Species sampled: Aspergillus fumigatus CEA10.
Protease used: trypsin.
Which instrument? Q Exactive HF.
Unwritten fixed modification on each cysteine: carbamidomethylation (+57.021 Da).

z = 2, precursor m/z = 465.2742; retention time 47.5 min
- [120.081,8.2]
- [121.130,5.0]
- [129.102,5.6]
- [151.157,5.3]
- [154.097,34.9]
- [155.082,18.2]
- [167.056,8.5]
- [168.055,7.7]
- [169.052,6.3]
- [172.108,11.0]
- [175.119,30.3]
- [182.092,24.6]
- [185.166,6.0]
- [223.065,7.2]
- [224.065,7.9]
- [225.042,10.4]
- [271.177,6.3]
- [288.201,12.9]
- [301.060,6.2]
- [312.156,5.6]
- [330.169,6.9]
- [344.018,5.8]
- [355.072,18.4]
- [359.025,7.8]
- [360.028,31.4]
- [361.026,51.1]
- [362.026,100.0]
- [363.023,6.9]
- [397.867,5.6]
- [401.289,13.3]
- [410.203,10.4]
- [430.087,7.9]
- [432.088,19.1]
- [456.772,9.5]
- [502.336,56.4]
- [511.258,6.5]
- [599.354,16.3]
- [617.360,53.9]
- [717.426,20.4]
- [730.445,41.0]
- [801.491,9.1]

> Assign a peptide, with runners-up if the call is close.
QALDTLIR
Confidence: 99%
Other candidates: none

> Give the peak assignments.
172.108 [a2], 175.119 [y1], 182.092 [b2-H2O], 271.177 [y2-NH3], 288.201 [y2], 401.289 [y3], 410.203 [b4-H2O], 502.336 [y4], 511.258 [b5-H2O], 599.354 [y5-H2O], 617.360 [y5], 730.445 [y6], 801.491 [y7]

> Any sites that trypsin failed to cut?
There are none.

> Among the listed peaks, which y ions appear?
y1, y2, y3, y4, y5, y6 and y7.

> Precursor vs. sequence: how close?
Against the calculated m/z of 465.2744, the error is -0.4 ppm.

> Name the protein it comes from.
Translation elongation factor EF-3 (CEF3, A0A9P8SP00), residues 329 to 336 (shared; other genes: 1).